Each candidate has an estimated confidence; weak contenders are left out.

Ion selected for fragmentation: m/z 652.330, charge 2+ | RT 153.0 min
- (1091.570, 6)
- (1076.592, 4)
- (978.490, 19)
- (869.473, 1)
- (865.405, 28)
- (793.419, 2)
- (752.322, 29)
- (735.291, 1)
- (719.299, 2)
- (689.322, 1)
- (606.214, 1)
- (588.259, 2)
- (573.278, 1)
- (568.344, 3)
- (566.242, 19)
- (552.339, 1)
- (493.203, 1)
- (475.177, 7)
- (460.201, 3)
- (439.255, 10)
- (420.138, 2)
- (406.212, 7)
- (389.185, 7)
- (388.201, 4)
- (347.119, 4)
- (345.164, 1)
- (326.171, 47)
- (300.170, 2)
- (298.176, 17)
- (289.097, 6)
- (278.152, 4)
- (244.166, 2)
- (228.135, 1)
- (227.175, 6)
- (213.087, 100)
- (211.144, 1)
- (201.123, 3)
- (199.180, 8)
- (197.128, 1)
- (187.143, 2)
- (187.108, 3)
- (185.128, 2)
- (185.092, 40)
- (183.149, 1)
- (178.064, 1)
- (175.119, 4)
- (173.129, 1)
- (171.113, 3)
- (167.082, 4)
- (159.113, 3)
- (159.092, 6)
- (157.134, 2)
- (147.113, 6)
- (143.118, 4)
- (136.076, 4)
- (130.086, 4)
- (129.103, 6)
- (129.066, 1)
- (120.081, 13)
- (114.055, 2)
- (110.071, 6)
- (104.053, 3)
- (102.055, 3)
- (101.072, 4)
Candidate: (+26)-DALLLWC(cam)QMK
Confidence: fairly confident
Monoisotopic mass: 1302.6465 Da | Share of listed intensity explained: 84% | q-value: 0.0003 | Neutral mass: 1302.645 Da
Labelled peaks:
- 213.087: b2
- 326.171: b3
- 185.092: a2
- 752.322: y5
- 865.405: y6
- 978.490: y7
- 566.242: y4
- 298.176: a3
- 439.255: b4
- 199.180: internal-LL-CO
- 475.177: internal-WC(cam)Q
- 389.185: y3-NH3
- 406.212: y3
- 147.113: y1
- 289.097: internal-C(cam)Q
- 129.103: y1-H2O
- 1091.570: y8
- 227.175: internal-LL
- 159.092: W immonium
- 101.072: Q immonium
- 388.201: y3-H2O
- 278.152: y2
- 130.086: y1-NH3
- 347.119: internal-WC(cam)
- 460.201: internal-LWC(cam)
- 104.053: M immonium
- 300.170: internal-LW
- 588.259: internal-LWC(cam)Q
- 420.138: internal-C(cam)QM
- 185.128: internal-AL
- 157.134: internal-AL-CO
- 114.055: a1
- 552.339: b5
- 735.291: y5-NH3
- 606.214: internal-WC(cam)QM

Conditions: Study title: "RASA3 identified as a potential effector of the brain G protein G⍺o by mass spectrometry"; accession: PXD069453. Sample species: Mus musculus. The sample: material: whole brain lysate immunoprecipitate; treatment: control IgG IP; extract: gel plug in-gel tryptic digest. Proteolysis was carried out with trypsin. Spectra from Q Exactive Plus.